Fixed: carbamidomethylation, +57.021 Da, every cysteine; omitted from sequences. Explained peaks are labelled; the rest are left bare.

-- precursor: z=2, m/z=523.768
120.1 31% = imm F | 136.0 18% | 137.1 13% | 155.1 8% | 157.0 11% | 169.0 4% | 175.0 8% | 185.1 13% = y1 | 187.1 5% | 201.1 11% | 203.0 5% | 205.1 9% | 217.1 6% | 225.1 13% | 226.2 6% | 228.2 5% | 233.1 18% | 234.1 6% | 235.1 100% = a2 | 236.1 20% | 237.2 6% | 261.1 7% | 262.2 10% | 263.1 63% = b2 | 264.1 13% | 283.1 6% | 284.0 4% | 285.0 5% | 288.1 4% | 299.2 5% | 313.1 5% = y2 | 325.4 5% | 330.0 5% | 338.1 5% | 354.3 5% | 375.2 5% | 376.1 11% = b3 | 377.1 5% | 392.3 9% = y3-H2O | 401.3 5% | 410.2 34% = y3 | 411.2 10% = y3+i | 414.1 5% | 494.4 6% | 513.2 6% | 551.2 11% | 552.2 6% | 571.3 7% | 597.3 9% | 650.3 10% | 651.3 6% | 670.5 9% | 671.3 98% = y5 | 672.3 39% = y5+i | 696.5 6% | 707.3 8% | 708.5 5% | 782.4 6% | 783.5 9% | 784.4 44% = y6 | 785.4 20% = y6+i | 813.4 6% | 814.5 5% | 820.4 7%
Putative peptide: DFIFNPQR[+10.0083]
How sure: highly likely
PTMs: a heavy SILAC label on R8 | Molecular formula: C42[13C]6H69N9[15N]4O13 | Explained intensity: 55% | Bonds covered: 5 of 7 | Source protein: Zinc-regulated transporter 1 (ZRT1, P32804) | Protein's organism: Saccharomyces cerevisiae | Neutral mass: 1045.521 Da

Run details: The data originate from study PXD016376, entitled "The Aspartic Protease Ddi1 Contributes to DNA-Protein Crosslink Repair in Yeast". Species: Saccharomyces cerevisiae. The study asks whether the conserved aspartic protease Ddi1 helps repair DNA-protein crosslinks in budding yeast. Chromatin from yeast lacking WSS1 and DDI1, complemented with either wild-type DDI1 or the protease-dead ddi1-D220A and treated with hydroxyurea, was compared by SILAC proteomics. Experimental condition: material: chromatin fraction. Cleavage enzyme: trypsin. Measured on Orbitrap Fusion (HCD). The fragment scans are low resolution (about ±0.5 m/z).